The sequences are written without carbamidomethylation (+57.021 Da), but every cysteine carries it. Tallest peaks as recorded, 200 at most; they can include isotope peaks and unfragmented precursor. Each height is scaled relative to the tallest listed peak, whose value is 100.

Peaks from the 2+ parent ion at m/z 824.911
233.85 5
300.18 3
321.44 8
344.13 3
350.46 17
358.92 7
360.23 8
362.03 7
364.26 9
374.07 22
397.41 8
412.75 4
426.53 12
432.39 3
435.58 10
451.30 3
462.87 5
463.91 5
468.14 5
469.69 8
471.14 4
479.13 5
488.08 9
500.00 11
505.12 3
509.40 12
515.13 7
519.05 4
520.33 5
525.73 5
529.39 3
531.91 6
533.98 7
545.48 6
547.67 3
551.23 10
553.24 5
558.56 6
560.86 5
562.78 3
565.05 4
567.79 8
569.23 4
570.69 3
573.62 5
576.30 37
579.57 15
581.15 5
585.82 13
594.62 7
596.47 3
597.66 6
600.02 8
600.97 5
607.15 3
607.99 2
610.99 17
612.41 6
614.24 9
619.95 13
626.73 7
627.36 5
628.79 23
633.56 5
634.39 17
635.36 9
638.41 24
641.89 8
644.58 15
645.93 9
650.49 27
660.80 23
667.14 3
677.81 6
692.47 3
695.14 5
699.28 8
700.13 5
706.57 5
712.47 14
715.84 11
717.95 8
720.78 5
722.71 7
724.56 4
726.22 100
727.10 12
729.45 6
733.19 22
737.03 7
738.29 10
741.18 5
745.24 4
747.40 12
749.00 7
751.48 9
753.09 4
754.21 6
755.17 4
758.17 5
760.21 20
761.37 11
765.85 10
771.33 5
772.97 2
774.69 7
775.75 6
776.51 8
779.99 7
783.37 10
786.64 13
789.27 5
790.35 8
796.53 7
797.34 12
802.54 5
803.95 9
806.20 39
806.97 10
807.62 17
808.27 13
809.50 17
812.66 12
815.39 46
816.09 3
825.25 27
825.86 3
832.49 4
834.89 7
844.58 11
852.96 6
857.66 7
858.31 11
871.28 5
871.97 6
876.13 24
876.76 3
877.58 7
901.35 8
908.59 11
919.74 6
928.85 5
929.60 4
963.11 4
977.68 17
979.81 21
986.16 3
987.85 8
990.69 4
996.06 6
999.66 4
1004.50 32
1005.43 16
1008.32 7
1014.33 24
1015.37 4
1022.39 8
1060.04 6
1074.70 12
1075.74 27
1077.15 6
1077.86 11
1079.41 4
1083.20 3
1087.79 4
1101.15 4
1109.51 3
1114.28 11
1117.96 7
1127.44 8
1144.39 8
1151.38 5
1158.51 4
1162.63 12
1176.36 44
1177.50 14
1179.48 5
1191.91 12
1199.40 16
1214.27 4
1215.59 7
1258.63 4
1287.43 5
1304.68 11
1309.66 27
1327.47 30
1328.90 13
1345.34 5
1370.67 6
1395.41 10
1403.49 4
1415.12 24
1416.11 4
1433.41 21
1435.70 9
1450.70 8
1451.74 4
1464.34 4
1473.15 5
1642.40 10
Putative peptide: M(+15.99)SDNRQWAREAIR
Confidence in the match: good
Formula: C67H109N25O22S | Theoretical neutral mass: 1647.7900 Da | Intensity explained: 4% | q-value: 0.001
Peak identities: 650.49 y10 2+, 644.58 y5, 488.08 y4, 751.48 y12 2+, 901.35 y7, 627.36 y5-NH3

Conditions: Protease for the digest: trypsin. How were the spectra acquired? On LTQ Orbitrap, using CID. The fragment scans are low resolution (about ±0.5 m/z).